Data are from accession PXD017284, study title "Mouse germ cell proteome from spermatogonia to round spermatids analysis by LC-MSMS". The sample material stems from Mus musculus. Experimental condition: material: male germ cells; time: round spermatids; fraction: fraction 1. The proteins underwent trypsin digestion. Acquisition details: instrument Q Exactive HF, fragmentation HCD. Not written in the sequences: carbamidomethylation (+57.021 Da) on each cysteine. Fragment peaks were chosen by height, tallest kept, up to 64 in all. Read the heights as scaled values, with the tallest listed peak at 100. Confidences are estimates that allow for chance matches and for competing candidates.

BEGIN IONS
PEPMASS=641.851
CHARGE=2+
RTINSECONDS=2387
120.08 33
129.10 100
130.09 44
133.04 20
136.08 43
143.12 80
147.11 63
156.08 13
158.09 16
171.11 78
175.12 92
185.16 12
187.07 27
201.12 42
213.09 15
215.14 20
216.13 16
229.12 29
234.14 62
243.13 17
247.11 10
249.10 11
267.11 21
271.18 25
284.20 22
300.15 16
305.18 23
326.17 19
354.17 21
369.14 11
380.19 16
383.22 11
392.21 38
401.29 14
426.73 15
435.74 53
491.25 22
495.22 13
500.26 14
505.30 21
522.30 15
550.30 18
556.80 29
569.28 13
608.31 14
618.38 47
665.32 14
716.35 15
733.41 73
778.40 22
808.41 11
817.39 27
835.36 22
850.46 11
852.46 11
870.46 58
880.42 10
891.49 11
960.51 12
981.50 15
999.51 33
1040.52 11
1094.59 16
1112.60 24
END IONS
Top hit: AVIEHN(deam)LLSASK [0.99]
Formula: C56H95N15O19
Theoretical neutral mass: 1281.6929 Da
Backbone bonds with an ion: 10 of 11
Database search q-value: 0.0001
From protein: COP9 signalosome complex subunit 4 (Cops4, O88544)
Location: 303-314
Species: Mus musculus
Observed mass: 1281.687 Da
Residues the ladder does not order: A1-V2
Fragment matches: 147.11 is y1, 234.14 is y2, 305.18 is y3, 392.21 is y4, 505.30 is y5, 618.38 is y6, 733.41 is y7, 870.46 is y8, 435.74 is y8(2+), 999.51 is y9, 500.26 is y9(2+), 1112.60 is y10, 556.80 is y10(2+), 171.11 is b2, 284.20 is b3, 550.30 is b5, 665.32 is b6, 778.40 is b7, 891.49 is b8, 129.10 is y1-H2O, 130.09 is y1-NH3, 216.13 is y2-H2O, 852.46 is y8-H2O, 426.73 is y8-H2O(2+), 981.50 is y9-H2O, 491.25 is y9-H2O(2+), 1094.59 is y10-H2O, 960.51 is b9-H2O, 143.12 is a2, 522.30 is a5, 201.12 is internal LS, 215.14 is internal IE-CO, 229.12 is internal N(deam)L, 243.13 is internal IE, 249.10 is internal EH-H2O, 267.11 is internal EH, 380.19 is internal IEH